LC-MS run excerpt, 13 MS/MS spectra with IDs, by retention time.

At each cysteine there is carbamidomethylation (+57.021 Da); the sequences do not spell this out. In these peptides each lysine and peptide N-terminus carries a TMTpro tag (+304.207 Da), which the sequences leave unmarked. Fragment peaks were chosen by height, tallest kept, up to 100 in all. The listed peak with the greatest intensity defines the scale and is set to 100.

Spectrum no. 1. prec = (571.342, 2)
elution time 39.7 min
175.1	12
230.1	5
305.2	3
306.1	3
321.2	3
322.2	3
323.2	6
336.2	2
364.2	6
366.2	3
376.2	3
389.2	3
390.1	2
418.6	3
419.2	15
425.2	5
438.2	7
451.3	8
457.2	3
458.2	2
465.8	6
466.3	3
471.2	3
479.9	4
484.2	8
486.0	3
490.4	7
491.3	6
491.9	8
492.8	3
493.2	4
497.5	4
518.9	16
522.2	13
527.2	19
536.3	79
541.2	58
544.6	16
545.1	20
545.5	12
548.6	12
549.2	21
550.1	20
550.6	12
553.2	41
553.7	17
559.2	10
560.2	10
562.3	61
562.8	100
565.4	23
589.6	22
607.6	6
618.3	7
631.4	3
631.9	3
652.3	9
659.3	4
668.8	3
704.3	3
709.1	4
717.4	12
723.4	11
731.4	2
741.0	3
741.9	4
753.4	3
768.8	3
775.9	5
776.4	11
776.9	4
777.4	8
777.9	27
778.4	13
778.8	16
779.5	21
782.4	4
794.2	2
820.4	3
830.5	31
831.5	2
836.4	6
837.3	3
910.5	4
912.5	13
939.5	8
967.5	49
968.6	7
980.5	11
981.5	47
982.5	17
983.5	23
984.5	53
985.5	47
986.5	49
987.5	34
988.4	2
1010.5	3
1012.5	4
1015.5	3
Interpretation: NAGAVLHR 0.98
Ions assigned:
m/z 175.1: y(1)
m/z 419.2: b(1)
m/z 425.2: y(3)
m/z 490.4: b(2)
m/z 562.8: p-H2O^2
m/z 618.3: b(4)
m/z 652.3: y(6)
m/z 717.4: b(5)
m/z 723.4: y(7)
m/z 830.5: b(6)
m/z 831.5: b(6) iso1
m/z 967.5: b(7)
m/z 968.6: b(7) iso1

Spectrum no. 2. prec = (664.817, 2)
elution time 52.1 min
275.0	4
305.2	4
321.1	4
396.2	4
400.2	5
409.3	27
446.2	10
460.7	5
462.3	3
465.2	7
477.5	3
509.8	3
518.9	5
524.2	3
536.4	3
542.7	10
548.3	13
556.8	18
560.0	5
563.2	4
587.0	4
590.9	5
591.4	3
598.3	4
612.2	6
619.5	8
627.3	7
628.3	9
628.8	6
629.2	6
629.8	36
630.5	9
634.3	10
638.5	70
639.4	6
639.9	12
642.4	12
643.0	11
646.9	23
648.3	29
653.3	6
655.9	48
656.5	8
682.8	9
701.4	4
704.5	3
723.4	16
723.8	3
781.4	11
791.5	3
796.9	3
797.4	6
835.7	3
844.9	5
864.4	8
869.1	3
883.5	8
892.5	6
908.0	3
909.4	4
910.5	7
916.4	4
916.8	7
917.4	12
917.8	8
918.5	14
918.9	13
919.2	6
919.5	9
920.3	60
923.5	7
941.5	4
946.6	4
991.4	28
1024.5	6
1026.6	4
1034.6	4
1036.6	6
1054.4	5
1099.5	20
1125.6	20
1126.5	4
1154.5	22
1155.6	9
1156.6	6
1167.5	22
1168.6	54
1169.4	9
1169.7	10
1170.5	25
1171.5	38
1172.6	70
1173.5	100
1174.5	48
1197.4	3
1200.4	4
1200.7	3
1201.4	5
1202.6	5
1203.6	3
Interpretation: CYYEAYR 0.90
Ions assigned:
m/z 321.1: y(2)-NH3
m/z 409.3: y(3)
m/z 465.2: b(1)
m/z 628.3: b(2)
m/z 655.9: p-H2O^2
m/z 701.4: y(5)
m/z 791.5: b(3)
m/z 864.4: y(6)
m/z 920.3: b(4)
m/z 991.4: b(5)
m/z 1154.5: b(6)
m/z 1155.6: b(6) iso1

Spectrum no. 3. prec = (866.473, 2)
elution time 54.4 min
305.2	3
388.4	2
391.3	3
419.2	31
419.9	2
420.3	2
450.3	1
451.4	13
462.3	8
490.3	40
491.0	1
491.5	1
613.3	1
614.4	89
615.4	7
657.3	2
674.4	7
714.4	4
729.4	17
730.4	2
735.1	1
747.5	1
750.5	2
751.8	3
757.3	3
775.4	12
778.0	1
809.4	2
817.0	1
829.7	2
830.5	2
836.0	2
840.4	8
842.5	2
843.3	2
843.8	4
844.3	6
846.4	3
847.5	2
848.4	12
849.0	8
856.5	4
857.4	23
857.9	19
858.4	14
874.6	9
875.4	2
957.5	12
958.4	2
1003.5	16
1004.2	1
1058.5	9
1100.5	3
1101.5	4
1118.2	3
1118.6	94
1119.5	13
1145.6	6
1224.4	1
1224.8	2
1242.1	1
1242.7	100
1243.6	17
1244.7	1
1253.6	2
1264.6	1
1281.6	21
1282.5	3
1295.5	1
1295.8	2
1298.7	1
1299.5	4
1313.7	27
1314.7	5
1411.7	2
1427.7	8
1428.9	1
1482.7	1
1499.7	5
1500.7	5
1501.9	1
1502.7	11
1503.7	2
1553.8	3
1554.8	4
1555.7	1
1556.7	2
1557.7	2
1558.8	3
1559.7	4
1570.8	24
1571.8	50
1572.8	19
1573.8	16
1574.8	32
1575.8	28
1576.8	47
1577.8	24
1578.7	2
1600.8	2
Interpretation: NAPSTVEDYK 0.99
Ions assigned:
m/z 391.3: a(1)
m/z 419.2: b(1)
m/z 451.4: y(1)
m/z 462.3: a(2)
m/z 490.3: b(2)
m/z 614.4: y(2)
m/z 615.4: y(2) iso1
m/z 674.4: b(4)
m/z 729.4: y(3)
m/z 730.4: y(3) iso1
m/z 757.3: b(5)-H2O
m/z 775.4: b(5)
m/z 840.4: y(4)-H2O
m/z 846.4: a(6)
m/z 856.5: b(6)-H2O
m/z 858.4: y(4)
m/z 874.6: b(6)
m/z 875.4: b(6) iso1
m/z 957.5: y(5)
m/z 958.4: y(5) iso1
m/z 1003.5: b(7)
m/z 1058.5: y(6)
m/z 1100.5: b(8)-H2O
m/z 1101.5: b(8)-NH3
m/z 1118.6: b(8)
m/z 1119.5: b(8) iso1
m/z 1145.6: y(7)
m/z 1242.7: y(8)
m/z 1243.6: y(8) iso1
m/z 1281.6: b(9)
m/z 1282.5: b(9) iso1
m/z 1295.8: y(9)-H2O
m/z 1313.7: y(9)
m/z 1314.7: y(9) iso1

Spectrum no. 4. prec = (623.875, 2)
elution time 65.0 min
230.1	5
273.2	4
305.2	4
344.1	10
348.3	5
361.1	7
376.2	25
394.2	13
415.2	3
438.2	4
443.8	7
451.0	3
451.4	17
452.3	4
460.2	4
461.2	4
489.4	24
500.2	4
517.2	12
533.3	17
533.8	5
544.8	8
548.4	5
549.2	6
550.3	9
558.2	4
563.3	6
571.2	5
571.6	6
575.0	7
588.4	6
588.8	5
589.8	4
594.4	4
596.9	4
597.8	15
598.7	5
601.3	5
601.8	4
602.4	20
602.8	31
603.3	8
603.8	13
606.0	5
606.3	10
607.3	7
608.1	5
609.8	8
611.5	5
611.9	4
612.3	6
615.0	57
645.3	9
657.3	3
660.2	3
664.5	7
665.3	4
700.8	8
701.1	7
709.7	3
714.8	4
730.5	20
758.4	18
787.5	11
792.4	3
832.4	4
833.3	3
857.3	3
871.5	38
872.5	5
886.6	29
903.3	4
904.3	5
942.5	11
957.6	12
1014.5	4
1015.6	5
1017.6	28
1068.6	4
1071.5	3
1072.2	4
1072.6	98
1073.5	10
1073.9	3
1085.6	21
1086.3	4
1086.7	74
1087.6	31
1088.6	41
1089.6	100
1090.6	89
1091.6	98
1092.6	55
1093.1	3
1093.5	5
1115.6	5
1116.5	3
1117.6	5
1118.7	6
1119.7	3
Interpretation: ALLQGVADR 0.99
Ions assigned:
m/z 344.1: y(3)-NH3
m/z 348.3: a(1)
m/z 361.1: y(3)
m/z 376.2: b(1)
m/z 460.2: y(4)
m/z 461.2: a(2)
m/z 489.4: b(2)
m/z 500.2: y(5)-NH3
m/z 517.2: y(5)
m/z 602.4: b(3)
m/z 615.0: p-H2O^2
m/z 645.3: y(6)
m/z 730.5: b(4)
m/z 758.4: y(7)
m/z 787.5: b(5)
m/z 871.5: y(8)
m/z 872.5: y(8) iso1
m/z 886.6: b(6)
m/z 957.6: b(7)
m/z 1072.6: b(8)
m/z 1073.5: b(8) iso1

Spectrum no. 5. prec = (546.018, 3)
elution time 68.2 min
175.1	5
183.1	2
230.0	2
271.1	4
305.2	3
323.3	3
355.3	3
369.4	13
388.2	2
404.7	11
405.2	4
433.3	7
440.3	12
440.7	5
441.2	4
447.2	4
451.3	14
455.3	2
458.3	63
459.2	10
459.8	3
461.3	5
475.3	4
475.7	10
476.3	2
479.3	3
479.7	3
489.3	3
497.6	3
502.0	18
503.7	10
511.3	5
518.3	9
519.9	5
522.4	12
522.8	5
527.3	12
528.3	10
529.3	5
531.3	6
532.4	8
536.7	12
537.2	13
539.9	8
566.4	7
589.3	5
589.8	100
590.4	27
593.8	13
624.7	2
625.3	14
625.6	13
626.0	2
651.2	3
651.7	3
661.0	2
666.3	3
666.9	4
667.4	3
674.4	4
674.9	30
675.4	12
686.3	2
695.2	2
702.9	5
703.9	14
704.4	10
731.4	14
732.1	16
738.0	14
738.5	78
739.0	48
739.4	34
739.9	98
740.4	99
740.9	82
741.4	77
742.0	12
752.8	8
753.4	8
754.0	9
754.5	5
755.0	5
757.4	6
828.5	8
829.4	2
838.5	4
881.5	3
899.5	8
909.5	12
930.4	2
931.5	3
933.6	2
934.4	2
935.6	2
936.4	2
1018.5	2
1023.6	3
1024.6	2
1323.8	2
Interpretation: KAAAIDAVLR 0.99
Ions assigned:
m/z 175.1: y(1)
m/z 369.4: b(1)^2 or y(3)-H2O
m/z 404.7: b(2)^2
m/z 440.3: y(4)-H2O or b(3)^2
m/z 458.3: y(4)
m/z 459.2: y(4) iso1
m/z 475.7: b(4)^2
m/z 532.4: b(5)^2
m/z 589.8: b(6)^2
m/z 625.3: b(7)^2
m/z 674.9: b(8)^2
m/z 686.3: y(6)
m/z 731.4: b(9)^2
m/z 757.4: y(7)
m/z 828.5: y(8)
m/z 829.4: y(8) iso1
m/z 899.5: y(9)

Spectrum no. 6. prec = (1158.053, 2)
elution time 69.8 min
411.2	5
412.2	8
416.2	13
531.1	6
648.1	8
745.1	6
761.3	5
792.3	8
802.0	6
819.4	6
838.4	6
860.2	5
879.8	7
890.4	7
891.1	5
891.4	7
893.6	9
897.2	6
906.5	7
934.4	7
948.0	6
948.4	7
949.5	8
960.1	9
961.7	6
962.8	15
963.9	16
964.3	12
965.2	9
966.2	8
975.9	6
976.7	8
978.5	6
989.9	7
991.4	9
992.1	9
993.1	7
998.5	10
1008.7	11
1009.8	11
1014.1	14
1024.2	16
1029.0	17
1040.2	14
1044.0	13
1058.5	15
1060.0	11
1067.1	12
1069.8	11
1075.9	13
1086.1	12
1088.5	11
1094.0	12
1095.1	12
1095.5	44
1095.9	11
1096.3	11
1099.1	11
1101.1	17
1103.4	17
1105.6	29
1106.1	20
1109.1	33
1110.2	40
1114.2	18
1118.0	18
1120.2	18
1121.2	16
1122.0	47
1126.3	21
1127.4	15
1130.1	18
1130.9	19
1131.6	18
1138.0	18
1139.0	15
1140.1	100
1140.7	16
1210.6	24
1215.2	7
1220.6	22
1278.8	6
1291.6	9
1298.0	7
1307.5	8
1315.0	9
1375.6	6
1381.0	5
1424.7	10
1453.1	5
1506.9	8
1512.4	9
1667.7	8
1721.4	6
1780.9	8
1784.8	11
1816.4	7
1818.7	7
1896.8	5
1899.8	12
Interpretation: DDLSGVVDDATYNDDAVAR 0.99
Ions assigned:
m/z 416.2: y(4)
m/z 531.1: y(5)
m/z 648.1: b(3)
m/z 792.3: b(5)
m/z 891.1: y(17)^2
m/z 906.5: y(8)-NH3
m/z 948.4: y(18)^2
m/z 1024.2: y(9)
m/z 1095.5: y(10)
m/z 1105.6: b(8)
m/z 1210.6: y(11)
m/z 1220.6: b(9)
m/z 1291.6: b(10)
m/z 1307.5: y(12)-H2O
m/z 1424.7: y(13)
m/z 1667.7: y(16)
m/z 1780.9: y(17)
m/z 1784.8: b(14)
m/z 1899.8: b(15)

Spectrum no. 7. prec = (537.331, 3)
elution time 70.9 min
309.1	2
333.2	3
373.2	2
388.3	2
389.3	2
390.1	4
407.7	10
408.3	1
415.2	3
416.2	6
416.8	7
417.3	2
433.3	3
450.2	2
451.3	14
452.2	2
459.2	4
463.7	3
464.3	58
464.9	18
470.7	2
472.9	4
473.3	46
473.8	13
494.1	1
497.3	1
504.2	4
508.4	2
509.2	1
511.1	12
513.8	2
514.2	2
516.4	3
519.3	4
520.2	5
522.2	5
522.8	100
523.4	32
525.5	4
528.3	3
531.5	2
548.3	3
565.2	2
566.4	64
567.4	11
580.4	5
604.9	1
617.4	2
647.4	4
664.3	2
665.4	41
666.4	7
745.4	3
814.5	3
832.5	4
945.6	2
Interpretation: QAIQSLVDK 0.99
Ions assigned:
m/z 373.2: b(4)^2
m/z 407.7: b(5)-H2O^2
m/z 416.8: b(5)^2
m/z 451.3: y(1)
m/z 452.2: y(1) iso1
m/z 464.3: b(6)-H2O^2
m/z 473.3: b(6)^2
m/z 522.8: b(7)^2
m/z 548.3: y(2)-H2O
m/z 566.4: y(2)
m/z 567.4: y(2) iso1
m/z 617.4: b(3)
m/z 647.4: y(3)-H2O
m/z 665.4: y(3)
m/z 666.4: y(3) iso1
m/z 745.4: b(4)
m/z 814.5: b(5)-H2O
m/z 832.5: b(5)
m/z 945.6: b(6)

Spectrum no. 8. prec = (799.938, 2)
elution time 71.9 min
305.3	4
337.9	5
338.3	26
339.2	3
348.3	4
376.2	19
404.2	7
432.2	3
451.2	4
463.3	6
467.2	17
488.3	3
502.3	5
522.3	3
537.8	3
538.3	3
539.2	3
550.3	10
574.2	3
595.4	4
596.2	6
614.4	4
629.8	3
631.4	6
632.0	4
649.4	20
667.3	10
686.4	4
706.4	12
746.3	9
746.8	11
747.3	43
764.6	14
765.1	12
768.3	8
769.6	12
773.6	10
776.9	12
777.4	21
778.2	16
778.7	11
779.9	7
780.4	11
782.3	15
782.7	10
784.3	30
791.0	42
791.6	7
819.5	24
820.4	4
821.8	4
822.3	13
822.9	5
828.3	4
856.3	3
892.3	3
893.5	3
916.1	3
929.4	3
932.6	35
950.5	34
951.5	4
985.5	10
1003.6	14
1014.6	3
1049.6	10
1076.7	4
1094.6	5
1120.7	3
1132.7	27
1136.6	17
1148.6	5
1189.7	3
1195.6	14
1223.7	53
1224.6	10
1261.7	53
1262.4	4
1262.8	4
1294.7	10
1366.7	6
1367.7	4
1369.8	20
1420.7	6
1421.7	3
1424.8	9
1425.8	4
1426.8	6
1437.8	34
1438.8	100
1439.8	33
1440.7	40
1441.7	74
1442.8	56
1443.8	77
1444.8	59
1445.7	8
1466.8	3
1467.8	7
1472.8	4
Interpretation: ASSVGLLAEEYR 0.99
Ions assigned:
m/z 338.3: y(2)
m/z 348.3: a(1)
m/z 376.2: b(1)
m/z 463.3: b(2)
m/z 467.2: y(3)
m/z 522.3: a(3)
m/z 550.3: b(3)
m/z 596.2: y(4)
m/z 631.4: b(4)-H2O
m/z 649.4: b(4)
m/z 667.3: y(5)
m/z 706.4: b(5)
m/z 780.4: y(6)
m/z 791.0: p-H2O^2
m/z 819.5: b(6)
m/z 820.4: b(6) iso1
m/z 932.6: b(7)
m/z 950.5: y(8)
m/z 951.5: y(8) iso1
m/z 1003.6: b(8)
m/z 1049.6: y(9)
m/z 1132.7: b(9)
m/z 1136.6: y(10)
m/z 1223.7: y(11)
m/z 1224.6: y(11) iso1
m/z 1261.7: b(10)
m/z 1424.8: b(11)
m/z 1425.8: b(11) iso1

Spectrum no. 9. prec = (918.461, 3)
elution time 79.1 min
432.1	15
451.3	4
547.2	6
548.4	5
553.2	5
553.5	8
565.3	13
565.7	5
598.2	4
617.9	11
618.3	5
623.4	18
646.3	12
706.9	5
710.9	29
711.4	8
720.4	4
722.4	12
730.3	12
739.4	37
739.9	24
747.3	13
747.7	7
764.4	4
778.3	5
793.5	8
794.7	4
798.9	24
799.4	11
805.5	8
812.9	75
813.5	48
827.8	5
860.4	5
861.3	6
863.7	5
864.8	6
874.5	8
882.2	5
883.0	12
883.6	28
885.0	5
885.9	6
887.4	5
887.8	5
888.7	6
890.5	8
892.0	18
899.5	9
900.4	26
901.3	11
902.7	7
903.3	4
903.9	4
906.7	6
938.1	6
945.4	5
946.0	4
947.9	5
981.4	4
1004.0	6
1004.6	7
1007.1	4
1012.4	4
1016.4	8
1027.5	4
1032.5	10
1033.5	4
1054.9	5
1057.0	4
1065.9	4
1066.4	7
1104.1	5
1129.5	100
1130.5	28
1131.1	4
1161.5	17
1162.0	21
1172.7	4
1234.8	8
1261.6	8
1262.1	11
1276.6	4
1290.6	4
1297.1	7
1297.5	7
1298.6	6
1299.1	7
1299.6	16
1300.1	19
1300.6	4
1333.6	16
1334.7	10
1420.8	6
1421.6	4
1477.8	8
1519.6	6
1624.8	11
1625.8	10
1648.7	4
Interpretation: RPFASIEEGEGFPDGLTVDAEGR 0.99
Ions assigned:
m/z 432.1: y(4)
m/z 547.2: y(5)
m/z 565.3: y(11)^2
m/z 617.9: b(8)^2
m/z 646.3: y(6)
m/z 710.9: b(10)^2
m/z 730.3: y(7)-NH3 or b(11)-H2O^2
m/z 739.4: b(11)^2
m/z 747.3: y(7)
m/z 812.9: b(12)^2
m/z 860.4: y(8)
m/z 899.5: y(9)-H2O
m/z 900.4: y(9)-NH3
m/z 901.3: y(9)-NH3 iso1
m/z 946.0: y(18)^2
m/z 1004.0: b(16)^2
m/z 1032.5: y(10)
m/z 1033.5: y(10) iso1
m/z 1104.1: b(18)^2
m/z 1129.5: y(11)
m/z 1130.5: y(11) iso1
m/z 1162.0: b(19)^2
m/z 1234.8: b(8)
m/z 1262.1: b(21)^2
m/z 1276.6: y(12)
m/z 1333.6: y(13)
m/z 1334.7: y(13) iso1
m/z 1420.8: b(10)
m/z 1421.6: b(10) iso1
m/z 1477.8: b(11)
m/z 1519.6: y(15)
m/z 1624.8: b(12)
m/z 1625.8: b(12) iso1
m/z 1648.7: y(16)

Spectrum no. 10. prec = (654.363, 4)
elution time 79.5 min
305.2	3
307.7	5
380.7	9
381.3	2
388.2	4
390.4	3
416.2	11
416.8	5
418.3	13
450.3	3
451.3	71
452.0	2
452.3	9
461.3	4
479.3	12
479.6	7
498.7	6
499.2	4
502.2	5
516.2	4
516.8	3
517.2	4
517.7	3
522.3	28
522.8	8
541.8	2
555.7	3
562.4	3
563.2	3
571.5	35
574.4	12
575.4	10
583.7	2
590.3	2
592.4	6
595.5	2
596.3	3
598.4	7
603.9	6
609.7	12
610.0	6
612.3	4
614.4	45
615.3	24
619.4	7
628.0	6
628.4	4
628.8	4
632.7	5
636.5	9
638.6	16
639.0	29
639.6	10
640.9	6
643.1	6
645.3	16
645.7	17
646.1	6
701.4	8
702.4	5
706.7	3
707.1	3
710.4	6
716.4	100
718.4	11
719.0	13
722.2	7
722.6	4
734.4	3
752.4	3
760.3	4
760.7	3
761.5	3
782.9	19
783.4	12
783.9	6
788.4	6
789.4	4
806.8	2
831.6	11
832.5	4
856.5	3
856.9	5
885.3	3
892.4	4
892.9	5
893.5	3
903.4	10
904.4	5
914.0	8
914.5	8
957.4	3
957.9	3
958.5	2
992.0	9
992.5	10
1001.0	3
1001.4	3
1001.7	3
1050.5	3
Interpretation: GVLWADGKEFDSSYK 0.99
Ions assigned:
m/z 380.7: b(4)^2
m/z 451.3: y(1)
m/z 461.3: b(2)
m/z 574.4: b(3)
m/z 614.4: y(2)
m/z 701.4: y(3)
m/z 702.4: y(3) iso1
m/z 718.4: b(8)^2
m/z 782.9: b(9)^2
m/z 788.4: y(4)
m/z 789.4: y(4) iso1
m/z 831.6: b(5)
m/z 832.5: b(5) iso1
m/z 903.4: y(5)
m/z 904.4: y(5) iso1
m/z 914.0: b(11)^2
m/z 1050.5: y(6)

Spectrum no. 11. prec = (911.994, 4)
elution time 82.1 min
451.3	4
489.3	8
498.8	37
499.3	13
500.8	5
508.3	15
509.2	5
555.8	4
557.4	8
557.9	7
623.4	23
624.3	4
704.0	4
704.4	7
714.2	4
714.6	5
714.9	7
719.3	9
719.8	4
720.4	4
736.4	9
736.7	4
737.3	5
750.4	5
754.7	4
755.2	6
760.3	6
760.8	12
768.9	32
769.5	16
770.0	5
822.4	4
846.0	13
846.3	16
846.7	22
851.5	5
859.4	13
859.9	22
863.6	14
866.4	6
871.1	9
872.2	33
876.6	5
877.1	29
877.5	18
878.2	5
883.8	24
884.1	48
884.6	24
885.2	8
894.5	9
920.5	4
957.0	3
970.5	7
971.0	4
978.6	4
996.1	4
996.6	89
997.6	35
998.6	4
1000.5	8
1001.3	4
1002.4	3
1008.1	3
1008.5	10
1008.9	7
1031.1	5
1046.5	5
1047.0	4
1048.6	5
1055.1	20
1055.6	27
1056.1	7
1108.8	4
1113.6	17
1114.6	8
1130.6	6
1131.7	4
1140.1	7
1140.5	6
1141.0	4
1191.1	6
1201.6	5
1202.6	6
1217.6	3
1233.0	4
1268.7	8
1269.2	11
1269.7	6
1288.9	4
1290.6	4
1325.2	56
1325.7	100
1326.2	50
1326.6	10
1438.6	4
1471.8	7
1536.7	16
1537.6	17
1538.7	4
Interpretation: ITTWNQGCGDVPVNKGEAIPYIDGK 0.99
Ions assigned:
m/z 451.3: y(1)
m/z 498.8: y(6)^2
m/z 508.3: y(2)
m/z 509.2: y(2) iso1
m/z 623.4: y(3)
m/z 624.3: y(3) iso1
m/z 719.3: y(4)-NH3 or b(10)^2
m/z 736.4: y(4)
m/z 768.9: b(11)^2
m/z 920.5: b(5)
m/z 957.0: y(12)^2
m/z 978.6: y(6)-H2O
m/z 996.6: y(6)
m/z 997.6: y(6) iso1
m/z 1048.6: b(6)
m/z 1055.6: y(14)^2
m/z 1140.1: b(15)^2
m/z 1268.7: b(18)^2
m/z 1325.7: b(19)^2
m/z 1536.7: b(11)
m/z 1537.6: b(11) iso1

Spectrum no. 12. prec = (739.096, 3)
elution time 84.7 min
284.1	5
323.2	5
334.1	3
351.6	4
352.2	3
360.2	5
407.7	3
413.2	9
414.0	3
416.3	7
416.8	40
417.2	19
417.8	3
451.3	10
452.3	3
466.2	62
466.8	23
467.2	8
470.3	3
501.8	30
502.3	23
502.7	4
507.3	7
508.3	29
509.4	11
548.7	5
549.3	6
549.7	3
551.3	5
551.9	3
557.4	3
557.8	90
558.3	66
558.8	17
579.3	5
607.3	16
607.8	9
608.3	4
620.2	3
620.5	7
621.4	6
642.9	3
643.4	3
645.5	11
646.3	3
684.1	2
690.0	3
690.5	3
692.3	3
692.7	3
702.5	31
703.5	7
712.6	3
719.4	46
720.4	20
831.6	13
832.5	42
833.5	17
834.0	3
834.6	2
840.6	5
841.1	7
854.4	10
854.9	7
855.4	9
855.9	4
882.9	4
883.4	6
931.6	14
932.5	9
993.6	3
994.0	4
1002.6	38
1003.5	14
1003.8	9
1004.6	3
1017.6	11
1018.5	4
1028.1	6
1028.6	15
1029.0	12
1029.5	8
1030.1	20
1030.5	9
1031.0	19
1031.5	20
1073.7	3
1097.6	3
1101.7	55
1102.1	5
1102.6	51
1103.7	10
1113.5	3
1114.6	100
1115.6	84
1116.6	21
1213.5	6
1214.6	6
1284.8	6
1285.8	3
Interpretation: SDIVIVAVPWEGHGK 0.99
Ions assigned:
m/z 323.2: y(3)^2
m/z 451.3: y(1)
m/z 452.3: y(1) iso1
m/z 501.8: b(7)^2
m/z 507.3: b(2)
m/z 508.3: y(2)
m/z 509.4: y(2) iso1
m/z 557.8: y(7)^2
m/z 607.3: y(8)^2
m/z 642.9: y(9)^2
m/z 645.5: y(3)
m/z 646.3: y(3) iso1
m/z 702.5: y(4)
m/z 703.5: y(4) iso1
m/z 719.4: b(4)
m/z 720.4: b(4) iso1
m/z 831.6: y(5)
m/z 832.5: b(5)
m/z 833.5: b(5) iso1
m/z 854.4: b(13)^2
m/z 931.6: b(6)
m/z 932.5: b(6) iso1
m/z 1002.6: b(7)
m/z 1003.5: b(7) iso1
m/z 1017.6: y(6)
m/z 1018.5: y(6) iso1
m/z 1101.7: b(8)
m/z 1114.6: y(7)
m/z 1115.6: y(7) iso1
m/z 1284.8: y(9)
m/z 1285.8: y(9) iso1

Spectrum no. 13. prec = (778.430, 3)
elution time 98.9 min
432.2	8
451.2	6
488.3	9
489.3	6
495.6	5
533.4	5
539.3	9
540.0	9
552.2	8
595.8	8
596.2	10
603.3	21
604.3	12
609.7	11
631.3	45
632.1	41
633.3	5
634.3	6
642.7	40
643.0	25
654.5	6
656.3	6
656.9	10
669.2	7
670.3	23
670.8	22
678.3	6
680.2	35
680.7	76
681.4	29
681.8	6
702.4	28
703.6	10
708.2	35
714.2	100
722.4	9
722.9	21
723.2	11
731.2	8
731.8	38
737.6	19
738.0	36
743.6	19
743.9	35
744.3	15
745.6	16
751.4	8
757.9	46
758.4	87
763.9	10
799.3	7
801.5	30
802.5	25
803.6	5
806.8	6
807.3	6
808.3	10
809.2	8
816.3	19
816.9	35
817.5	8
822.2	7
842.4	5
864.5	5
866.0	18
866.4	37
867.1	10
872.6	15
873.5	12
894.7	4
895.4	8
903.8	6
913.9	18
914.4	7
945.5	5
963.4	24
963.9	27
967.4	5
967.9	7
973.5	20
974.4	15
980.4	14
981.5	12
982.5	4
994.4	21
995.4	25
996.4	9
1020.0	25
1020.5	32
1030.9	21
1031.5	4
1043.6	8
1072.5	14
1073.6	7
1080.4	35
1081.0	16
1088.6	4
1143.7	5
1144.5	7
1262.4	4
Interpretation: VM[+15.9949]DVTNPLAVTAVVDDVVR 0.90
Ions assigned:
m/z 488.3: y(4)
m/z 533.4: b(2)-H2O
m/z 603.3: y(5)
m/z 631.3: b(9)^2
m/z 680.7: b(10)^2
m/z 702.4: y(6)
m/z 703.6: y(6) iso1
m/z 731.8: b(11)^2
m/z 757.9: b(12)-H2O^2
m/z 801.5: y(7)
m/z 816.9: b(13)^2
m/z 866.0: b(14)^2
m/z 866.4: b(5)
m/z 872.6: y(8)
m/z 963.4: b(6)-NH3
m/z 973.5: y(9)
m/z 974.4: y(9) iso1
m/z 980.4: b(6)
m/z 1030.9: b(17)^2
m/z 1072.5: y(10)
m/z 1073.6: y(10) iso1
m/z 1080.4: b(18)^2
m/z 1143.7: y(11)

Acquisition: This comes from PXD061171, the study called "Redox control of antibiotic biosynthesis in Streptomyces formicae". Sample from Streptomyces formicae. The sample: material: whole-cell biomass; medium: SFM agar; time: 5 days growth. Enzyme used for proteolysis: trypsin. Acquisition: CID on Orbitrap Eclipse. Low-resolution MS/MS; allow 0.5 m/z on fragment masses.